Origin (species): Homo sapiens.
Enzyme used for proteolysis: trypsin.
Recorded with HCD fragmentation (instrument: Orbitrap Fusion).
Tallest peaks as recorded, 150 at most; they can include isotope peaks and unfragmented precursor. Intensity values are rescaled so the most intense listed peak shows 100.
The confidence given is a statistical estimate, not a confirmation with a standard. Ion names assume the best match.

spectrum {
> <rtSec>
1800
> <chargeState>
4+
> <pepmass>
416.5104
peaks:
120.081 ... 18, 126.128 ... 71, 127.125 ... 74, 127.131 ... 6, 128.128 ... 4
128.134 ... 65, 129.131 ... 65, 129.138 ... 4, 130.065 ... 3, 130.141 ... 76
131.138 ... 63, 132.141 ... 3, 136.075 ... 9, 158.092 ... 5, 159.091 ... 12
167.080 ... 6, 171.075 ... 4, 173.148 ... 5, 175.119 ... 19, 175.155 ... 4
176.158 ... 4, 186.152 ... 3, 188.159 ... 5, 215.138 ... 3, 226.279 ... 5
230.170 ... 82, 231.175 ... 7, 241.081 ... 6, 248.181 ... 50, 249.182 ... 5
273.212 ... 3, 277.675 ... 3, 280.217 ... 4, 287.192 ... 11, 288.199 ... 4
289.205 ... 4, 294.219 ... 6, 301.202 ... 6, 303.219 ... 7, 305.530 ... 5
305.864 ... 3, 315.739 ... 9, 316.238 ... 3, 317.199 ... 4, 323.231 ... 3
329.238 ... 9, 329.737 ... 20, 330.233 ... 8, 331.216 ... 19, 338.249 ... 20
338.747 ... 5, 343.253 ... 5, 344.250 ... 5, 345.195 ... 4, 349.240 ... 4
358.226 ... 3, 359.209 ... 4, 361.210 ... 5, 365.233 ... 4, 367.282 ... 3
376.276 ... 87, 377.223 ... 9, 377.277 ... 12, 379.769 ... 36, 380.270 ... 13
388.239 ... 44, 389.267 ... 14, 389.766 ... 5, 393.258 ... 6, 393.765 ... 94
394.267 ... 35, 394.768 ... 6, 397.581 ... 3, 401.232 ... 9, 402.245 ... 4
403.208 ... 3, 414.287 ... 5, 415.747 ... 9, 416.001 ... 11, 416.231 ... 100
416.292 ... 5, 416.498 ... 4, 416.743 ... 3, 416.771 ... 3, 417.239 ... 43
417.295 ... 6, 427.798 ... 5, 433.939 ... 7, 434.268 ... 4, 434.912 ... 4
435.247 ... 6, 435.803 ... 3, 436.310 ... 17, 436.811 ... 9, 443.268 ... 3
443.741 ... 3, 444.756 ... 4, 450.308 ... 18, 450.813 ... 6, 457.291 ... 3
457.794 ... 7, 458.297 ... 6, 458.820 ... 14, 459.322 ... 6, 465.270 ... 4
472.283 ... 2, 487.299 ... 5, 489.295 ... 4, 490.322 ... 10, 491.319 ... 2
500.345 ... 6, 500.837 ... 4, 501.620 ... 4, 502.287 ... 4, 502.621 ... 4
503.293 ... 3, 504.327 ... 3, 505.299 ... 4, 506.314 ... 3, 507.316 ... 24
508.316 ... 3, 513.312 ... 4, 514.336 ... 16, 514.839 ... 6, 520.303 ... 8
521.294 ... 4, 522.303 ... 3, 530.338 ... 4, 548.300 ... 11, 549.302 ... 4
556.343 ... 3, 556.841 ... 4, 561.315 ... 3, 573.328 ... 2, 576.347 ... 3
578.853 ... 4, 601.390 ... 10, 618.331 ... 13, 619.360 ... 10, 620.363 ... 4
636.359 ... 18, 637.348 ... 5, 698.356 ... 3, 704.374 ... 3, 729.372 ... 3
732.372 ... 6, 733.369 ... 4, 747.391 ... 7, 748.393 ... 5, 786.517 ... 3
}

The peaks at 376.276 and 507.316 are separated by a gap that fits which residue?
Observed 131.040, residue mass 131.040, matched to methionine (M).

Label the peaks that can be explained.
376.276 y1, 507.316 y2, 636.359 y3, 294.219 b1++, 329.737 b2++, 786.517 b3, 393.765 b3++, 450.308 b4++, 514.336 b5++, 578.853 b6++, 747.391 y4-NH3, 230.170 intact tag, 126.128 reporter ion, 127.125 reporter ion, 127.131 reporter ion, 128.128 reporter ion, 128.134 reporter ion, 129.131 reporter ion, 129.138 reporter ion, 130.141 reporter ion, 131.138 reporter ion, 132.141 reporter ion isotope, 231.175 intact tag isotope, 377.277 y1 isotope, 394.267 b3++ isotope, 394.768 b3++ 2nd isotope, 450.813 b4++ isotope, 508.316 y2 isotope, 514.839 b5++ isotope, 748.393 y4-NH3 isotope

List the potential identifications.
[TMT6plex]-K[TMT6plex]AQIQEMK[TMT6plex], probability 0.99